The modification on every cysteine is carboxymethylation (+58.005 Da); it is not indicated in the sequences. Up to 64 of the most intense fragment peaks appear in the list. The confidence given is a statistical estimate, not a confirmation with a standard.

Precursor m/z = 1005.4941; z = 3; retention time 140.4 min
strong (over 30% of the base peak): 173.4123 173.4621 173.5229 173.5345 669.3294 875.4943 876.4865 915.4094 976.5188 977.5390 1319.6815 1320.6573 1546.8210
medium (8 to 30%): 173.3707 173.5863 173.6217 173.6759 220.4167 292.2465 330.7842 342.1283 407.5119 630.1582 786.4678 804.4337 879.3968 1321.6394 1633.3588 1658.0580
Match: EAVGNDESLPEDVLNLDDLTADTLTNLK
Assignment confidence: weak
Other contenders: none in contention
Interpreted peaks:
804.4337  y7
875.4943  y8
915.4094  b9
976.5188  y9
1319.6815  y12
1320.6573  y24-H2O^2
1546.8210  y14

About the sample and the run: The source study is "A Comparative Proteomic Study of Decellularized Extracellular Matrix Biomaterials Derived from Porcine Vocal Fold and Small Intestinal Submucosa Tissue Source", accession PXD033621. organism=Sus scrofa. Sample details: material: vocal fold; treatment: decellularized. The proteins had been digested by trypsin. For these measurements the instrument was Orbitrap Fusion.